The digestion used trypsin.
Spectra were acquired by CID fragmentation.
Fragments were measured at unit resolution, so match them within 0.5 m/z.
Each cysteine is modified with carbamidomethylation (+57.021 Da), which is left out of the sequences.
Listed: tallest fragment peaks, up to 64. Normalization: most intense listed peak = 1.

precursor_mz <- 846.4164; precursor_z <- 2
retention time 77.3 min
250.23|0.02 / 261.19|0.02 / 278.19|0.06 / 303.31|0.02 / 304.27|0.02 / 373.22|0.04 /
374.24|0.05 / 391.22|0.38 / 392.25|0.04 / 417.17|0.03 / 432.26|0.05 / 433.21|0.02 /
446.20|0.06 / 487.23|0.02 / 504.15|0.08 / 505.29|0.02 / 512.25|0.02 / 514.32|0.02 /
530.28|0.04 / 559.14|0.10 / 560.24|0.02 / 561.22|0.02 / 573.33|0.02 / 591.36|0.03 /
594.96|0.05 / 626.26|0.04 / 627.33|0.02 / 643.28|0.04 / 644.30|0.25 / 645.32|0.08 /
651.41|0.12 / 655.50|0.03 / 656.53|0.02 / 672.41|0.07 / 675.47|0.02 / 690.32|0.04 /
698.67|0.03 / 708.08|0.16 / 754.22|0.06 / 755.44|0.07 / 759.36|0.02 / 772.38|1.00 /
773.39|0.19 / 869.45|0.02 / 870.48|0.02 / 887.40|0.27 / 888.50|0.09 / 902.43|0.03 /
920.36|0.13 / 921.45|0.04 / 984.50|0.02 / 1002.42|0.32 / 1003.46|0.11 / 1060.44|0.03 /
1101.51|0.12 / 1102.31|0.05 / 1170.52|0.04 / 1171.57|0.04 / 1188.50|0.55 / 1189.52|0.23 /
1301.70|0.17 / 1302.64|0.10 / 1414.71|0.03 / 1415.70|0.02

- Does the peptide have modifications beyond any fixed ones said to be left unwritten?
  No modifications to list.

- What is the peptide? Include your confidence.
  #1 NYLISVDDPNEERK, probability 99%

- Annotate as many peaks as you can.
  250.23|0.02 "n/a" / 261.19|0.02 "b2-NH3" / 278.19|0.06 "b2" / 303.31|0.02 "n/a" / 304.27|0.02 "n/a" / 373.22|0.04 "b3-H2O" /
374.24|0.05 "b3-NH3" / 391.22|0.38 "b3" / 392.25|0.04 "b3 isotope" / 417.17|0.03 "n/a" / 432.26|0.05 "y3" / 433.21|0.02 "n/a" /
446.20|0.06 "n/a" / 487.23|0.02 "b4-NH3" / 504.15|0.08 "b4" / 505.29|0.02 "b4 isotope" / 512.25|0.02 "n/a" / 514.32|0.02 "n/a" /
530.28|0.04 "n/a" / 559.14|0.10 "n/a" / 560.24|0.02 "n/a" / 561.22|0.02 "y4" / 573.33|0.02 "b5-H2O" / 591.36|0.03 "b5" /
594.96|0.05 "y10^2" / 626.26|0.04 "n/a" / 627.33|0.02 "n/a" / 643.28|0.04 "n/a" / 644.30|0.25 "n/a" / 645.32|0.08 "n/a" /
651.41|0.12 "y11^2" / 655.50|0.03 "n/a" / 656.53|0.02 "n/a" / 672.41|0.07 "b6-H2O" / 675.47|0.02 "y5" / 690.32|0.04 "b6" /
698.67|0.03 "n/a" / 708.08|0.16 "y12^2" / 754.22|0.06 "n/a" / 755.44|0.07 "y6-NH3" / 759.36|0.02 "n/a" / 772.38|1.00 "y6" /
773.39|0.19 "y6 isotope" / 869.45|0.02 "y7-H2O" / 870.48|0.02 "n/a" / 887.40|0.27 "y7" / 888.50|0.09 "y7 isotope" / 902.43|0.03 "b8-H2O" /
920.36|0.13 "b8" / 921.45|0.04 "b8 isotope" / 984.50|0.02 "y8-H2O" / 1002.42|0.32 "y8" / 1003.46|0.11 "y8 isotope" / 1060.44|0.03 "n/a" /
1101.51|0.12 "y9" / 1102.31|0.05 "n/a" / 1170.52|0.04 "y10-H2O" / 1171.57|0.04 "n/a" / 1188.50|0.55 "y10" / 1189.52|0.23 "y10 isotope" /
1301.70|0.17 "y11" / 1302.64|0.10 "y11 isotope" / 1414.71|0.03 "y12" / 1415.70|0.02 "y12 isotope"